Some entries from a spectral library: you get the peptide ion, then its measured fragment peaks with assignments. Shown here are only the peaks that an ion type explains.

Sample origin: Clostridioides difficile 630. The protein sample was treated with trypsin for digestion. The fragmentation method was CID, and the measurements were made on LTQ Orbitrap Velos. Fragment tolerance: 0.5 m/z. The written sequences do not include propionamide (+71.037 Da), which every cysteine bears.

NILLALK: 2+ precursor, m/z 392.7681
peak 200.13 / 34 [a(2)+]
peak 228.11 / 27 [b(2)+]
peak 331.14 / 2 [y(3)+]
peak 341.23 / 4 [b(3)+]
peak 383.61 / 11 [parent-H2O++]
peak 444.37 / 7 [y(4)+]
peak 557.46 / 100 [y(5)+]
peak 558.42 / 2 [y(5)+ iso1]
peak 638.51 / 2 [b(6)+]
ID confidence: high